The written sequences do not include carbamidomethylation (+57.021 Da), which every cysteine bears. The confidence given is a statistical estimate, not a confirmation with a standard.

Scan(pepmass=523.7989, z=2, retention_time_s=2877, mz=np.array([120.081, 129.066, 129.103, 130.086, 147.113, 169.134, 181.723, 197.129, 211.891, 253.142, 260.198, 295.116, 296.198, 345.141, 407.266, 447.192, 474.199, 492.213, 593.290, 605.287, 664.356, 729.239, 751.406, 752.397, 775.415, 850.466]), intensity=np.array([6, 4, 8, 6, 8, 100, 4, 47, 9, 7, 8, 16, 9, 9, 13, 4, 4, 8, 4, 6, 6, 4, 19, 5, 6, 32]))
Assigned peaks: 147.11 = y1, 260.20 = y2, 407.27 = y3, 751.41 = y7, 850.47 = y8, 197.13 = b2, 296.20 = b3, 129.10 = y1-H2O, 130.09 = y1-NH3, 169.13 = a2, 129.07 = int. GA, 345.14 = int. SGAE, 120.08 = imm. F
Best match: PVVSGAEFLK (prob. 99%)
Modified residues: none
Theoretical neutral mass: 1045.5808 Da
Mass error: +2.3 ppm
Matched intensity: 77%
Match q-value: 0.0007
Measured neutral mass: 1045.583 Da

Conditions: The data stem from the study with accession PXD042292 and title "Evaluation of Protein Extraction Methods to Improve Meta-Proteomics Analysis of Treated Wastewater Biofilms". Proteins were proteolysed with trypsin. These spectra were measured on Q Exactive HF.